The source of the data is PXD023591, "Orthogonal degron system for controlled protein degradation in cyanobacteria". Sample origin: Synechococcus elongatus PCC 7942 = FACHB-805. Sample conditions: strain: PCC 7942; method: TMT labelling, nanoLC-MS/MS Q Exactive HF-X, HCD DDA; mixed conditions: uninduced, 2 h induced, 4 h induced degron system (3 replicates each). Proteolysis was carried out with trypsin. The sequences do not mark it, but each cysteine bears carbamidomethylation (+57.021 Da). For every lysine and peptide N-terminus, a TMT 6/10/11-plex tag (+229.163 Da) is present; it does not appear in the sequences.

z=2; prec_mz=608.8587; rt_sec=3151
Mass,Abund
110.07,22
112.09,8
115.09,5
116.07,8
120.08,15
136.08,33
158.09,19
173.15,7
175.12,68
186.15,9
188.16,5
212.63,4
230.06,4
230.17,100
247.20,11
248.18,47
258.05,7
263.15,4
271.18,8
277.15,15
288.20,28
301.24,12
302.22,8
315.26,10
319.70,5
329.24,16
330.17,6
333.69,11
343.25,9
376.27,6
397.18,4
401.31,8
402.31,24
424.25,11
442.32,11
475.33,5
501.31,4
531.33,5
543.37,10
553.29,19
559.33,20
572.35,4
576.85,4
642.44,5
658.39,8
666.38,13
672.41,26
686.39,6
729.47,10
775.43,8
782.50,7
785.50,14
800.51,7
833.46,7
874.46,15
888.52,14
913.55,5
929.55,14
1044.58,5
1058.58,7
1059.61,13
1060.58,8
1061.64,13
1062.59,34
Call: ISELIQER - confident
Formula: C50[13C]4H94N13[15N]O17
Calculated monoisotopic mass: 1215.7026 Da
Precursor error: +0.2 ppm
Intensity explained: 35%
Bond coverage: 6 of 7
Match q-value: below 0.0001
Residues the ladder does not order: S2-E3
What each peak is:
* 112.09 = imm(R-NH3)
* 158.09 = y1-NH3
* 175.12 = y1
* 230.17 = cleaved tag
* 315.26 = a1
* 330.17 = internal-SEL
* 343.25 = b1
* 531.33 = a3
* 559.33 = b3
* 658.39 = y5
* 672.41 = b4
* 785.50 = b5
* 874.46 = y7
* 913.55 = b6
Probable co-eluting peptide: VITVSAELR (2+, m/z 608.88): y2 288.20, b2 442.32, b3 543.37, b4 642.44, b5 729.47, y7 775.43, b6 800.51, y8 888.52, b7 929.55